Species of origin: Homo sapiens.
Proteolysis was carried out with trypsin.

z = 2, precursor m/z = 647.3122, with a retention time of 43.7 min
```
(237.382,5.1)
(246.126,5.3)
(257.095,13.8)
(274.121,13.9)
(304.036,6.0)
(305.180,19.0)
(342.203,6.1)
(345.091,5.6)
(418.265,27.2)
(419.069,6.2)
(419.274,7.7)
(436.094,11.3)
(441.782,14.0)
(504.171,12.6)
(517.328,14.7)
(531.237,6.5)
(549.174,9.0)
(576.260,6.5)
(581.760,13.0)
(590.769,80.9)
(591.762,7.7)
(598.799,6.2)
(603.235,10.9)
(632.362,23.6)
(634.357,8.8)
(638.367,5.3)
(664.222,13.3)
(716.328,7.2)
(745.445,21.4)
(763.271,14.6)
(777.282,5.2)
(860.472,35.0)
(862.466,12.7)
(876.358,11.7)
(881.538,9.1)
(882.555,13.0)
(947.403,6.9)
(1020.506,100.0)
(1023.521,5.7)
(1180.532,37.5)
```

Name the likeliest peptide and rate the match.
IC[Carbamidomethyl]C[Carbamidomethyl]DLDVLASK
Conf.: firm, 99%

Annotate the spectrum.
305.180 y3+, 418.265 y4+, 517.328 y5+, 632.362 y6+, 745.445 y7+, 860.472 y8+, 1020.506 y9+, 1180.532 y10+, 590.769 y10++, 274.121 b2+, 549.174 b4+, 777.282 b6+, 876.358 b7+, 581.760 y10-H2O++, 246.126 a2+, 436.094 C[Carbamidomethyl]C[Carbamidomethyl]D internal, 504.171 C[Carbamidomethyl]DLD internal

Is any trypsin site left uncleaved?
None present.

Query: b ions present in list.
b2, b4, b6 and b7.

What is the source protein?
Propionyl-CoA carboxylase beta chain, mitochondrial (PCCB, P05166), residues 515 to 525.

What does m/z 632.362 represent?
mz=632.362; ion=y6+; description=the last 6 residues (DVLASK), charge 1+